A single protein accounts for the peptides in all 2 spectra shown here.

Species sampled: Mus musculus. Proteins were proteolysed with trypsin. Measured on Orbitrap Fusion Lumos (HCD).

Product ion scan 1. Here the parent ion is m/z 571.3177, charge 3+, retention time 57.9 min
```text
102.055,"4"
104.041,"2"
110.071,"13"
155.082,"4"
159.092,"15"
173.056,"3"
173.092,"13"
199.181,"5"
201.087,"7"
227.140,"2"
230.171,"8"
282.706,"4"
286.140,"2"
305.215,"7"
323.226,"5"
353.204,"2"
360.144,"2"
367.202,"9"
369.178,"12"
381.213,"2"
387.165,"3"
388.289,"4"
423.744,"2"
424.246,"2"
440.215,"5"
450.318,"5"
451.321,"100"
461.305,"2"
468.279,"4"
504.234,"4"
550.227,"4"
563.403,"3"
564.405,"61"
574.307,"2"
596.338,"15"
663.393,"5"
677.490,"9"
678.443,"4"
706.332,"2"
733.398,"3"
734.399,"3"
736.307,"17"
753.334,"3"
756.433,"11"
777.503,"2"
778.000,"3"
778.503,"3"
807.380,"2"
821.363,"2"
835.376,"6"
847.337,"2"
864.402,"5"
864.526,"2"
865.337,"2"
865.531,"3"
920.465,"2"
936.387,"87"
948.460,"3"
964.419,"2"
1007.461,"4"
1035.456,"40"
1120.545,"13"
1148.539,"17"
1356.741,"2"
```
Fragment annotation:
mz,ion
451.321,y1
936.387,b7
564.405,y2
1035.456,b8
1148.539,b9
159.092,W immonium
173.092,a2
1120.545,a9
756.433,y9++
677.490,y3
201.087,b2
305.215,cleaved tag
663.393,y8++
550.227,b4
102.055,E immonium
282.706,y2++
1007.461,a8
387.165,b3
706.332,b5
821.363,b6
Proposed peptide: AEWYRDDVLLK(+304.21)
Certainty: 0.99
Other contenders: none close

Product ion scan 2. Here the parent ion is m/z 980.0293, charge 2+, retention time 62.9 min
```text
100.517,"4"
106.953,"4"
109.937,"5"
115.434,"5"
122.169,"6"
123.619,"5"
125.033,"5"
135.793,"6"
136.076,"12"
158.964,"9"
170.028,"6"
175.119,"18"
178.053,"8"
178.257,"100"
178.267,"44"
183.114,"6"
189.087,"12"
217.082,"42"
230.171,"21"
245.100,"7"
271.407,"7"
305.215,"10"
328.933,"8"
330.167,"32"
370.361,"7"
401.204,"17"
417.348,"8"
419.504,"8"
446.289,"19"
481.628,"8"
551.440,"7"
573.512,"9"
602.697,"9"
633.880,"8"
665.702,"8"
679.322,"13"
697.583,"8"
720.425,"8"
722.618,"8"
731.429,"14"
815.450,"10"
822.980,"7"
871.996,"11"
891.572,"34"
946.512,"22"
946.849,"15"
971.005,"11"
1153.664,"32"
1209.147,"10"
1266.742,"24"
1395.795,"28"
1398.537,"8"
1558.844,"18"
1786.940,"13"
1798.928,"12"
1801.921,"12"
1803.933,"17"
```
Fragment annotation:
mz,ion
217.082,b2
891.572,y5
330.167,b3
1153.664,y7
1395.795,y9
1266.742,y8
175.119,y1
1558.844,y10
401.204,b4
189.087,a2
136.076,Y immonium
871.996,y12++
815.450,y11++
305.215,cleaved tag
633.880,y8++
Proposed peptide: SELAYEIFDK(+304.21)GQVR
Certainty: 0.99
Other contenders: none close

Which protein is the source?
Myomesin 2 (Myom2, Q14BI5).

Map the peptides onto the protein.
AEWYRDDVLLK (314-324), SELAYEIFDKGQVR (1020-1033).

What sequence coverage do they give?
Of the 1463 residues in the protein, the peptides cover 25, or 2%.